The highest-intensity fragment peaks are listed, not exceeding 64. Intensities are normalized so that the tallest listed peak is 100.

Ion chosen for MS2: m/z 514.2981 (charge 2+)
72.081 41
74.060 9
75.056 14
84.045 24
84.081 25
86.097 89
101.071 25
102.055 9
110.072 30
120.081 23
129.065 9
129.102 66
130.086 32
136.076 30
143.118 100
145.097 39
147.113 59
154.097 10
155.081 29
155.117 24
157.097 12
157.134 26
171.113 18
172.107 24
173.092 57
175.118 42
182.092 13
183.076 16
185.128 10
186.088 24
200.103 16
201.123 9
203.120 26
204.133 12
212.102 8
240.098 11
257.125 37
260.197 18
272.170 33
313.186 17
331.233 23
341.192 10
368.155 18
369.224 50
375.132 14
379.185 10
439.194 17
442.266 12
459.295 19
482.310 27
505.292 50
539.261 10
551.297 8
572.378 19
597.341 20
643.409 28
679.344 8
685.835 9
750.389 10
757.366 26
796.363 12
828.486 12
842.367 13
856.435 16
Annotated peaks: 84.045 Imm-Q-NH3, 84.081 Imm-K-NH3, 86.097 Imm-L/I, 101.071 a1, 129.102 y1-H2O, 130.086 y1-NH3, 147.113 y1, 172.107 a2, 182.092 b2-H2O, 183.076 b2-NH3, 200.103 b2, 240.098 b3-NH3, 257.125 b3, 260.197 y2, 313.186 internal-QAL, 331.233 y3, 368.155 b4-NH3, 439.194 b5-NH3, 442.266 y4-NH3, 459.295 y4, 505.292 precursor-H2O 2+, 551.297 b6-H2O, 572.378 y5, 643.409 y6, 679.344 b7-H2O, 750.389 b8-H2O, 828.486 y8
Candidate sequences:
1. QAGQALQALK (99%)
PTMs: none
Theoretical neutral mass: 1026.5822 Da
Mass error: -0.5 ppm
Explained intensity: 45%
Backbone bonds with an ion: 8 of 9
Source protein: Interferon-induced very large GTPase 1 (Gvin1, Q80SU7)
Location: 104-113
Measured neutral mass: 1026.582 Da
Probably co-isolated: TAVC[Carbamidomethyl]DIPPR/2 at m/z 514.76, with 173.092 b2, 175.118 y1, 272.170 y2, 369.224 y3, 482.310 y4, 757.366 y6, 856.435 y7

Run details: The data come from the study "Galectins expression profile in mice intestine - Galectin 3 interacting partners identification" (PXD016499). Sample organism: Mus musculus. Experimental condition: strain: C57BL/6; material: jejunum enterocytes. The peptides result from digestion with trypsin. Ions fragmented via HCD.